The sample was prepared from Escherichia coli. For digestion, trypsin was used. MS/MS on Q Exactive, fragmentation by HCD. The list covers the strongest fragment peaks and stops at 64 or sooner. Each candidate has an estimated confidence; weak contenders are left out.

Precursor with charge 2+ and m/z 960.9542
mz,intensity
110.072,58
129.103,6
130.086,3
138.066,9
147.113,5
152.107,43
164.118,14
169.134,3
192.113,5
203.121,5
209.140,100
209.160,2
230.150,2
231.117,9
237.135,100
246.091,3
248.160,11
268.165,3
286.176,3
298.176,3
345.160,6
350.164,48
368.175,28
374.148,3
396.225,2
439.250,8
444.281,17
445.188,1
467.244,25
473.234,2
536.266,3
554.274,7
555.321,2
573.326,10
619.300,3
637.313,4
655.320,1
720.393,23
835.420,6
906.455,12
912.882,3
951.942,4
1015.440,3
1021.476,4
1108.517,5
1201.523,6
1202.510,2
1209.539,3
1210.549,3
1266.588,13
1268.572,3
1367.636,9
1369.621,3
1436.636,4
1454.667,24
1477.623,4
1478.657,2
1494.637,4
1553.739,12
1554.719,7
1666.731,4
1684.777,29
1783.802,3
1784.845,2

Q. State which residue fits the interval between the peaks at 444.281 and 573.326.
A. Subtraction gives 129.045, which matches the residue mass of glutamate (E) (129.043).

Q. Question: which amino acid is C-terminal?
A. K, that is, lysine.

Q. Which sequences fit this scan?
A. HVMVSTGTSDADFEK[+68.0262]TK
Probability: 0.99

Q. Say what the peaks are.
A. b2 237.14 | a2 209.14 | immonium H 110.07 | b3-H2O 350.16 | y15 1684.78 | b3 368.18 | b4 467.24 | y13 1454.67 | y5 720.39 | y3 444.28 | y11 1266.59 | y14 1553.74 | y7 906.46 | y2 248.16 | y4 573.33 | y12 1367.64 | int. VM 231.12 | a4 439.25 | b5 554.27 | b12 1201.52 | y6 835.42 | y1-H2O 129.10 | y1 147.11 | y9 1108.52 | int. VM-CO 203.12 | y8 1021.48 | parent-H2O(2+) 951.94 | b14 1477.62 | b6-H2O 637.31 | y1-NH3 130.09 | b10 1015.44 | b5-H2O 536.27 | int. K[+68.0262]T 298.18 | y2-H2O 230.15 | y4-H2O 555.32 | b6 655.32

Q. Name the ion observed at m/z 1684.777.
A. The signal at m/z 1684.777 is annotated y15: the last 15 residues (MVSTGTSDADFEKTK), charge 1+.

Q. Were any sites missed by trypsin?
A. Zero missed sites.

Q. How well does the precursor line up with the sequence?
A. The calculated value is m/z 960.9540, and the resulting error is +0.2 ppm.

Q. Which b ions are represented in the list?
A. b2, b3, b4, b5, b6, b10, b12 and b14.